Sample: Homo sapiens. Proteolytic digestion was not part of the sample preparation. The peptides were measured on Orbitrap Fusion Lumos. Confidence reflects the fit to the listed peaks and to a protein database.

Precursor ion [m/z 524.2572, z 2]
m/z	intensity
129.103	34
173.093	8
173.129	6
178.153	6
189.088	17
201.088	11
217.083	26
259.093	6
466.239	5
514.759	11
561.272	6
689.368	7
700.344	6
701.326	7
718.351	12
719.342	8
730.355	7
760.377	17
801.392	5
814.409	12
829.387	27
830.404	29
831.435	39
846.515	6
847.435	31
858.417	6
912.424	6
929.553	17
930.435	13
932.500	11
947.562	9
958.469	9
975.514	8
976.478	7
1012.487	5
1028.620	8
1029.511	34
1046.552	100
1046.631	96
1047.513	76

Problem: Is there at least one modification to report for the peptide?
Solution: No, none.

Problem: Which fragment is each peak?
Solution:
ion	m/z
y6	718.351
y7	831.435
b2	217.083
b7	830.404
b8	958.469
y2-NH3	201.088
y6-H2O	700.344
y6-NH3	701.326
y7-NH3	814.409
a2	189.088
precursor	1047.513

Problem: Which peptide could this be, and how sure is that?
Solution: SELERSQQA (99%)

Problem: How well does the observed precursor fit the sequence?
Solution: The computed m/z is 524.2569; the error is therefore +0.6 ppm.